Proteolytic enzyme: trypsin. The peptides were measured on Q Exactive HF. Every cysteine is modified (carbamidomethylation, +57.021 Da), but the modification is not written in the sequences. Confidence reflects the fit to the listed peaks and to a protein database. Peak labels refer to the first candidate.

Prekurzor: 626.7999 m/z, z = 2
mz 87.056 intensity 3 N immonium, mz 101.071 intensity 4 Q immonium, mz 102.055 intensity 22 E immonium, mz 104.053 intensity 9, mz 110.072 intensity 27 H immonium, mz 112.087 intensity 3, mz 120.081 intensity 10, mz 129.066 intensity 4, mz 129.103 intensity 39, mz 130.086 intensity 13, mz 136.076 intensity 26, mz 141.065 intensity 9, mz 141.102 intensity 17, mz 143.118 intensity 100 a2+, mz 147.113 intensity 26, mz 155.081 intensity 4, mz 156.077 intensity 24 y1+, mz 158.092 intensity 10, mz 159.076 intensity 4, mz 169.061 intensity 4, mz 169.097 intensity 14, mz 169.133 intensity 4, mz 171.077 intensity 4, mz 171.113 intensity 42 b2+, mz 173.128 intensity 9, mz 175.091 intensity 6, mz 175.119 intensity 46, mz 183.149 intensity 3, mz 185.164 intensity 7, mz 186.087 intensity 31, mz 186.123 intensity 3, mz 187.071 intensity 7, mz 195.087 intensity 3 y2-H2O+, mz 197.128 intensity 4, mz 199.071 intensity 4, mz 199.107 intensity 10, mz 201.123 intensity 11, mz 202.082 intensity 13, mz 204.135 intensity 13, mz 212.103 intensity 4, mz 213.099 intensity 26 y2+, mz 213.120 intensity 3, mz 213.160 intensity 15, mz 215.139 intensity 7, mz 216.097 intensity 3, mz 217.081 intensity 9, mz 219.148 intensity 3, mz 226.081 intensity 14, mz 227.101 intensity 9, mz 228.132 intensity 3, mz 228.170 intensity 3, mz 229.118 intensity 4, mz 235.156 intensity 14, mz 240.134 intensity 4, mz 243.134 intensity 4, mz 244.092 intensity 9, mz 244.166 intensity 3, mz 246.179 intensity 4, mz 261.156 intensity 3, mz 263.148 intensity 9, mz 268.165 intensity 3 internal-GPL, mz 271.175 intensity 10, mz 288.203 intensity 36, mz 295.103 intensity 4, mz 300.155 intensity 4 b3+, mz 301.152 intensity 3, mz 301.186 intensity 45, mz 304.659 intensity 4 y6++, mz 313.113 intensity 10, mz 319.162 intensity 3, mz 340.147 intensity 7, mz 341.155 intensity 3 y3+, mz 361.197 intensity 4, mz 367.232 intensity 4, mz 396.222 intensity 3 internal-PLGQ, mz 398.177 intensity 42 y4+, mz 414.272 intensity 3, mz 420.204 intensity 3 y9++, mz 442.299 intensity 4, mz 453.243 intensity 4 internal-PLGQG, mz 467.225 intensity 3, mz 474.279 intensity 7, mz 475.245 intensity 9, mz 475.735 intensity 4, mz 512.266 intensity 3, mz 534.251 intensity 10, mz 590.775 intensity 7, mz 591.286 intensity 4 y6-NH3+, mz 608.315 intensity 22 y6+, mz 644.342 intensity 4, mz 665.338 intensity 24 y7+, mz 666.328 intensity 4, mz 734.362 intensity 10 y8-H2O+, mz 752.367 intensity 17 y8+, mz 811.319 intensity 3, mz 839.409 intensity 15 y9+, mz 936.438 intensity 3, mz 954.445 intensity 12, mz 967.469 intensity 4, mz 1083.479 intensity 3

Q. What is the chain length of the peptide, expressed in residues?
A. A total of 13 residues.

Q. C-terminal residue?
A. Histidine, written H.

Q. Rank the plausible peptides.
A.
- GIENSSGPLGQGH (99%)

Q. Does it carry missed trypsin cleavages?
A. The peptide contains none.

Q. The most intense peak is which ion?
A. The annotation at m/z 143.118 is a2+, which stands for the first 2 residues (GI), charge 1+, minus CO.